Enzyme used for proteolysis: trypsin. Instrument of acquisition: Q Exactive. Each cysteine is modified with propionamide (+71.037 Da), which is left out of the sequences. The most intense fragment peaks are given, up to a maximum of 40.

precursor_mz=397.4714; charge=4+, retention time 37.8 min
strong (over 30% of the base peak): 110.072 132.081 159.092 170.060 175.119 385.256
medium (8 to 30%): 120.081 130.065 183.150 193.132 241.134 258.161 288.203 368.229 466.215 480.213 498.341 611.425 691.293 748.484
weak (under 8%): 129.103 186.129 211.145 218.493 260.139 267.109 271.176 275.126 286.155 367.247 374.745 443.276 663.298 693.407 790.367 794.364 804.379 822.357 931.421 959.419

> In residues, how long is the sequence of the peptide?
The peptide has 12 residues.

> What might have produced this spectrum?
WVTWEHHILPLR
How sure: 99%

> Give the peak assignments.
{"110.07": "immonium H", "159.09": "immonium W", "175.12": "y1", "183.15": "int(LP-CO)", "193.13": "y3++", "211.15": "int(LP)", "258.16": "a2", "267.11": "int(EH)", "271.18": "y2-NH3", "275.13": "int(HH)", "286.16": "b2", "288.20": "y2", "367.25": "y3-H2O", "368.23": "y3-NH3", "374.75": "y6++", "385.26": "y3", "443.28": "y7++", "498.34": "y4", "611.43": "y5", "748.48": "y6"}